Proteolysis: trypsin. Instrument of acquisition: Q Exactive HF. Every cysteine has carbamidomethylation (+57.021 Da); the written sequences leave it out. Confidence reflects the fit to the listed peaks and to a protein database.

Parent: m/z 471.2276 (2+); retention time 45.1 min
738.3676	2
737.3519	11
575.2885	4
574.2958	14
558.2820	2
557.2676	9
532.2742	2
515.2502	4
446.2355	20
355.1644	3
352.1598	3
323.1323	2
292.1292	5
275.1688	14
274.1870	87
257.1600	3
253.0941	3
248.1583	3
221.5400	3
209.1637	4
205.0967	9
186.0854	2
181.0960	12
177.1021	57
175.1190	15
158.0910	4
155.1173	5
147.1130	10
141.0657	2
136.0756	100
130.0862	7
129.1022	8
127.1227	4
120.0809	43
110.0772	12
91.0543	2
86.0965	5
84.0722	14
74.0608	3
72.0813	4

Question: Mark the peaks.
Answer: imm. Y 136.0756, y2 274.1870, a2 177.1021, imm. F 120.0809, y4 446.2355, y1 175.1190, y5 574.2958, y6 737.3519, y5-NH3 557.2676, b2 205.0967, int. YQ 292.1292, imm. V 72.0813, y1-NH3 158.0910, y2-NH3 257.1600, int. QG 186.0854

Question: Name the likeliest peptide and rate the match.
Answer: GFYQGDVR (prob. 99%)

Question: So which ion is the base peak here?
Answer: The ion imm. Y gives the peak at m/z 136.0756; it corresponds to the immonium ion of tyrosine.

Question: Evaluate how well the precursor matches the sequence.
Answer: The computed m/z is 471.2274; the error is therefore +0.4 ppm.

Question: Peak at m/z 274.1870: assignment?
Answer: The ion y2 accounts for m/z 274.1870: the last 2 residues (VR), charge 1+.